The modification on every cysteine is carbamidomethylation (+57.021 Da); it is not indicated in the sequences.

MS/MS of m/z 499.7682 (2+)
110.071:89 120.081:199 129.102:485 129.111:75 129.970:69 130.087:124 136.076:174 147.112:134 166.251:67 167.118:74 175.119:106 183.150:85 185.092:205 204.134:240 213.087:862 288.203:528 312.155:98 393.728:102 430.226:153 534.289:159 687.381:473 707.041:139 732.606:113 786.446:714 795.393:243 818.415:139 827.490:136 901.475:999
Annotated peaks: 129.102 -> y1-H2O, 130.087 -> y1-NH3, 147.112 -> y1, 185.092 -> a2, 204.134 -> y2, 213.087 -> b2, 312.155 -> b3, 393.728 -> y7++, 430.226 -> y4, 687.381 -> y6, 786.446 -> y7, 795.393 -> b7, 901.475 -> y8
Ranking:
1. PDVTRPEGK (prob. 99%)
Modifications: none
Chemical formula: C42H71N13O15
Calculated mass: 997.5193 Da
Precursor error: +2.6 ppm
Matched intensity: 69%
Bond coverage: 6 of 8

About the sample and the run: The biological material was derived from Homo sapiens. The technique used to fragment the peptides was HCD.